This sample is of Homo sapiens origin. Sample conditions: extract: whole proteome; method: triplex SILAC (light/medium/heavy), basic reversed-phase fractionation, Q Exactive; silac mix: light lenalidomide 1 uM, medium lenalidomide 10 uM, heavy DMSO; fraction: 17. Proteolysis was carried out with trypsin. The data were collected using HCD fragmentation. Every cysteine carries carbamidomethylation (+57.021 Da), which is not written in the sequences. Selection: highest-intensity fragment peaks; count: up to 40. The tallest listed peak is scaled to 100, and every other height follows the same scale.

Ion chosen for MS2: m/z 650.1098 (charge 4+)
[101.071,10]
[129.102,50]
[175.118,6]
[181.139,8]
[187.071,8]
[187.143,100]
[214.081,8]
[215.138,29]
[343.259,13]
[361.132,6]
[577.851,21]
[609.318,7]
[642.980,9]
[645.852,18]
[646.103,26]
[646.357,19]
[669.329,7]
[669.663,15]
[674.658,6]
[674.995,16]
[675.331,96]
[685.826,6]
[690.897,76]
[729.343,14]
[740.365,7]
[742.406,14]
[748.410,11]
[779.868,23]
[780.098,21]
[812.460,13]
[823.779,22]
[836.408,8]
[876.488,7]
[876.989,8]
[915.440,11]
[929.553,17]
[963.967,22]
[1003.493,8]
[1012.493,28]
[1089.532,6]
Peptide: KMISLCLQKDPEKRPTAAELLR (fairly high, 90%)
PTMs: only the fixed ones | Precursor error: -3.5 ppm | Matched intensity: 35% | Bond coverage: 9 of 21 | Taxon: Homo sapiens | Residues the ladder does not order: S4-L7, P11-E12, K13-L21
Matched peaks: Q immonium at 101.071 | y1 at 175.118 | y10++ at 577.851 | b10++ at 609.318 | parent-NH3++++ at 645.852 | parent-NH3++++ M+1 at 646.103 | parent-NH3++++ M+2 at 646.357 | y12++ at 690.897 | y19+++ at 742.406 | y13++ at 748.410 | y20+++ at 780.098 | y14++ at 812.460 | y21+++ at 823.779 | y15++ at 876.488 | y15++ M+1 at 876.989